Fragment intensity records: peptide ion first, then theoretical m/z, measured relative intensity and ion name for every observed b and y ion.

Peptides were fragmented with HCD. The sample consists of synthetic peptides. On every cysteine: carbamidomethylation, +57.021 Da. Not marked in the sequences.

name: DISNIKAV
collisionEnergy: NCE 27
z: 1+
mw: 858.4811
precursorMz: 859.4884
peak_list:
  - mz: 229.118
    intensity: 28
    assignment: "b2"
  - mz: 316.150
    intensity: 7
    assignment: "b3"
  - mz: 317.218
    intensity: 62
    assignment: "y3"
  - mz: 430.193
    intensity: 60
    assignment: "b4"
  - mz: 430.302
    intensity: 17
    assignment: "y4"
  - mz: 543.277
    intensity: 81
    assignment: "b5"
  - mz: 544.345
    intensity: 10
    assignment: "y5"
  - mz: 631.377
    intensity: 11
    assignment: "y6"
  - mz: 742.409
    intensity: 100
    assignment: "b7"
  - mz: 744.461
    intensity: 7
    assignment: "y7"

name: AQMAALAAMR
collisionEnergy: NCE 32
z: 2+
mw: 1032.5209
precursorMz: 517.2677
peak_list:
  - mz: 175.119
    intensity: 7
    assignment: "y1"
  - mz: 200.103
    intensity: 67
    assignment: "b2"
  - mz: 281.163
    intensity: 1
    assignment: "y5^2"
  - mz: 306.159
    intensity: 2
    assignment: "y2"
  - mz: 331.143
    intensity: 12
    assignment: "b3"
  - mz: 377.197
    intensity: 7
    assignment: "y3"
  - mz: 402.181
    intensity: 3
    assignment: "b4"
  - mz: 448.234
    intensity: 20
    assignment: "y4"
  - mz: 561.318
    intensity: 23
    assignment: "y5"
  - mz: 586.302
    intensity: 1
    assignment: "b6"
  - mz: 632.355
    intensity: 41
    assignment: "y6"
  - mz: 703.392
    intensity: 57
    assignment: "y7"
  - mz: 834.432
    intensity: 100
    assignment: "y8"

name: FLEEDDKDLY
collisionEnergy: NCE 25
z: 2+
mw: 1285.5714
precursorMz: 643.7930
peak_list:
  - mz: 182.081
    intensity: 45
    assignment: "y1"
  - mz: 261.160
    intensity: 58
    assignment: "b2"
  - mz: 295.165
    intensity: 9
    assignment: "y2"
  - mz: 390.202
    intensity: 13
    assignment: "b3"
  - mz: 496.714
    intensity: 7
    assignment: "b8^2"
  - mz: 513.717
    intensity: 3
    assignment: "y8^2"
  - mz: 519.245
    intensity: 4
    assignment: "b4"
  - mz: 538.287
    intensity: 4
    assignment: "y4"
  - mz: 553.256
    intensity: 7
    assignment: "b9^2"
  - mz: 570.259
    intensity: 8
    assignment: "y9^2"
  - mz: 634.272
    intensity: 2
    assignment: "b5"
  - mz: 653.314
    intensity: 8
    assignment: "y5"
  - mz: 749.299
    intensity: 2
    assignment: "b6"
  - mz: 768.341
    intensity: 16
    assignment: "y6"
  - mz: 877.394
    intensity: 3
    assignment: "b7"
  - mz: 897.384
    intensity: 35
    assignment: "y7"
  - mz: 992.421
    intensity: 26
    assignment: "b8"
  - mz: 1026.426
    intensity: 100
    assignment: "y8"
  - mz: 1105.505
    intensity: 35
    assignment: "b9"
  - mz: 1139.510
    intensity: 12
    assignment: "y9"

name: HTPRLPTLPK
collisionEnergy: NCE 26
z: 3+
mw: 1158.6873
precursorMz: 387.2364
peak_list:
  - mz: 147.113
    intensity: 42
    assignment: "y1"
  - mz: 239.114
    intensity: 45
    assignment: "b2"
  - mz: 244.166
    intensity: 78
    assignment: "y2"
  - mz: 246.638
    intensity: 5
    assignment: "b4^2"
  - mz: 278.179
    intensity: 4
    assignment: "y5^2"
  - mz: 303.180
    intensity: 3
    assignment: "b5^2"
  - mz: 351.706
    intensity: 4
    assignment: "b6^2"
  - mz: 357.250
    intensity: 4
    assignment: "y3"
  - mz: 402.230
    intensity: 47
    assignment: "b7^2"
  - mz: 458.772
    intensity: 100
    assignment: "b8^2"
  - mz: 461.298
    intensity: 50
    assignment: "y8^2"
  - mz: 507.298
    intensity: 26
    assignment: "b9^2"
  - mz: 511.821
    intensity: 34
    assignment: "y9^2"
  - mz: 555.350
    intensity: 7
    assignment: "y5"
  - mz: 605.352
    intensity: 2
    assignment: "b5"
  - mz: 803.452
    intensity: 15
    assignment: "b7"
  - mz: 916.536
    intensity: 11
    assignment: "b8"

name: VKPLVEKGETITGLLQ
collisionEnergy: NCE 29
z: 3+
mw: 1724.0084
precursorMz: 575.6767
peak_list:
  - mz: 147.076
    intensity: 32
    assignment: "y1"
  - mz: 228.171
    intensity: 62
    assignment: "b2"
  - mz: 260.160
    intensity: 9
    assignment: "y2"
  - mz: 325.223
    intensity: 1
    assignment: "b3"
  - mz: 438.307
    intensity: 5
    assignment: "b4"
  - mz: 490.792
    intensity: 1
    assignment: "b9^2"
  - mz: 537.376
    intensity: 9
    assignment: "b5"
  - mz: 541.316
    intensity: 5
    assignment: "b10^2"
  - mz: 597.858
    intensity: 7
    assignment: "b11^2"
  - mz: 648.382
    intensity: 6
    assignment: "b12^2"
  - mz: 666.419
    intensity: 4
    assignment: "b6"
  - mz: 676.893
    intensity: 98
    assignment: "b13^2"
  - mz: 733.435
    intensity: 100
    assignment: "b14^2"
  - mz: 789.977
    intensity: 25
    assignment: "b15^2"
  - mz: 794.513
    intensity: 1
    assignment: "b7"
  - mz: 851.535
    intensity: 1
    assignment: "b8"
  - mz: 980.578
    intensity: 2
    assignment: "b9"
  - mz: 1081.625
    intensity: 3
    assignment: "b10"
  - mz: 1194.709
    intensity: 3
    assignment: "b11"
  - mz: 1352.778
    intensity: 12
    assignment: "b13"
  - mz: 1465.862
    intensity: 4
    assignment: "b14"

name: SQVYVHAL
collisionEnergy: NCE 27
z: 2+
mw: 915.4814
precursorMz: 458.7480
peak_list:
  - mz: 132.102
    intensity: 4
    assignment: "y1"
  - mz: 203.139
    intensity: 4
    assignment: "y2"
  - mz: 216.098
    intensity: 100
    assignment: "b2"
  - mz: 220.137
    intensity: 1
    assignment: "y4^2"
  - mz: 301.668
    intensity: 4
    assignment: "y5^2"
  - mz: 315.166
    intensity: 11
    assignment: "b3"
  - mz: 340.198
    intensity: 56
    assignment: "y3"
  - mz: 351.203
    intensity: 1
    assignment: "y6^2"
  - mz: 357.682
    intensity: 1
    assignment: "b6^2"
  - mz: 393.201
    intensity: 1
    assignment: "b7^2"
  - mz: 415.232
    intensity: 1
    assignment: "y7^2"
  - mz: 439.266
    intensity: 17
    assignment: "y4"
  - mz: 478.230
    intensity: 1
    assignment: "b4"
  - mz: 577.298
    intensity: 1
    assignment: "b5"
  - mz: 602.330
    intensity: 38
    assignment: "y5"
  - mz: 701.398
    intensity: 54
    assignment: "y6"
  - mz: 714.357
    intensity: 1
    assignment: "b6"
  - mz: 785.394
    intensity: 1
    assignment: "b7"
  - mz: 829.457
    intensity: 1
    assignment: "y7"

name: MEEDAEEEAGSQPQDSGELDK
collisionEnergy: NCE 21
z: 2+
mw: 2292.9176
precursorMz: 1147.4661
peak_list:
  - mz: 147.113
    intensity: 3
    assignment: "y1"
  - mz: 261.090
    intensity: 3
    assignment: "b2"
  - mz: 262.140
    intensity: 10
    assignment: "y2"
  - mz: 375.224
    intensity: 7
    assignment: "y3"
  - mz: 390.133
    intensity: 3
    assignment: "b3"
  - mz: 505.160
    intensity: 4
    assignment: "b4"
  - mz: 561.288
    intensity: 8
    assignment: "y5"
  - mz: 576.197
    intensity: 8
    assignment: "b5"
  - mz: 648.320
    intensity: 10
    assignment: "y6"
  - mz: 705.240
    intensity: 12
    assignment: "b6"
  - mz: 763.347
    intensity: 10
    assignment: "y7"
  - mz: 834.282
    intensity: 12
    assignment: "b7"
  - mz: 952.903
    intensity: 2
    assignment: "y18^2"
  - mz: 963.325
    intensity: 18
    assignment: "b8"
  - mz: 988.458
    intensity: 100
    assignment: "y9"
  - mz: 1017.425
    intensity: 6
    assignment: "y19^2"
  - mz: 1034.362
    intensity: 21
    assignment: "b9"
  - mz: 1091.383
    intensity: 7
    assignment: "b10"
  - mz: 1116.517
    intensity: 13
    assignment: "y10"
  - mz: 1178.415
    intensity: 11
    assignment: "b11"
  - mz: 1203.549
    intensity: 11
    assignment: "y11"
  - mz: 1260.570
    intensity: 33
    assignment: "y12"
  - mz: 1306.474
    intensity: 30
    assignment: "b12"
  - mz: 1331.607
    intensity: 23
    assignment: "y13"
  - mz: 1460.650
    intensity: 8
    assignment: "y14"
  - mz: 1589.693
    intensity: 10
    assignment: "y15"

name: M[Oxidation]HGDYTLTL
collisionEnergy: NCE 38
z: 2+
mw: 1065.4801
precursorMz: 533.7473
peak_list:
  - mz: 132.102
    intensity: 67
    assignment: "y1"
  - mz: 233.150
    intensity: 100
    assignment: "y2"
  - mz: 285.102
    intensity: 68
    assignment: "b2"
  - mz: 342.123
    intensity: 17
    assignment: "b3"
  - mz: 361.134
    intensity: 3
    assignment: "b6^2"
  - mz: 457.150
    intensity: 51
    assignment: "b4"
  - mz: 620.213
    intensity: 41
    assignment: "b5"
  - mz: 721.261
    intensity: 35
    assignment: "b6"
  - mz: 834.345
    intensity: 12
    assignment: "b7"